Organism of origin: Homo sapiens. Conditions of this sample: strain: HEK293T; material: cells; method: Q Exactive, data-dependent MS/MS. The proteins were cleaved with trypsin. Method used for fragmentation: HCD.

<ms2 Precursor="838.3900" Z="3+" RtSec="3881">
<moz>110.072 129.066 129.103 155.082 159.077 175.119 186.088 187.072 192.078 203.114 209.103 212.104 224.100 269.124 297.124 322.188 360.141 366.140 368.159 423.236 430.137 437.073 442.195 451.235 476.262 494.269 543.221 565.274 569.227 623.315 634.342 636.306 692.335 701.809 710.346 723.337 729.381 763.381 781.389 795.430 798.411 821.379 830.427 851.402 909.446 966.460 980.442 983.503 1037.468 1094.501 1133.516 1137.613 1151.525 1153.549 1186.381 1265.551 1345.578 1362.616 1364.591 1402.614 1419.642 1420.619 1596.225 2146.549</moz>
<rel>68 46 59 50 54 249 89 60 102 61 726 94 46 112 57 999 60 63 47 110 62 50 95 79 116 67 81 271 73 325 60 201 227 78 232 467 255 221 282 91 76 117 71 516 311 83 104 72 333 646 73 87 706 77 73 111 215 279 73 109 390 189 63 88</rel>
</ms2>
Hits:
* AHITAESAQGQGPNGGGEQSANEFR	99%
Molecular formula: C102H157N35O40 | Calculated mass: 2512.1327 Da | Share of listed intensity explained: 80% | Bond coverage: 22 of 24 | Species: Homo sapiens
Assigned peaks: immonium H (110.072), internal GP (155.082), internal SA (159.077), y1 (175.119), internal QG (186.088), internal GE (187.072), b4-18^2 (203.114), b2 (209.103), internal PN (212.104), internal GPN (269.124), b3 (322.188), b4 (423.236), y3 (451.235), b5-18 (476.262), b5 (494.269), y4 (565.274), b6 (623.315), y5 (636.306), b7-18 (692.335), b15-17^2 (701.809), b7 (710.346), y6 (723.337), b8-18 (763.381), b8 (781.389), y7 (851.402), b9 (909.446), b10 (966.460), y8 (980.442), y9 (1037.468), b11 (1094.501), b12-18 (1133.516), b12 (1151.525), y12 (1265.551), y13-17 (1345.578), b14 (1362.616), b15-17 (1402.614), b15 (1419.642)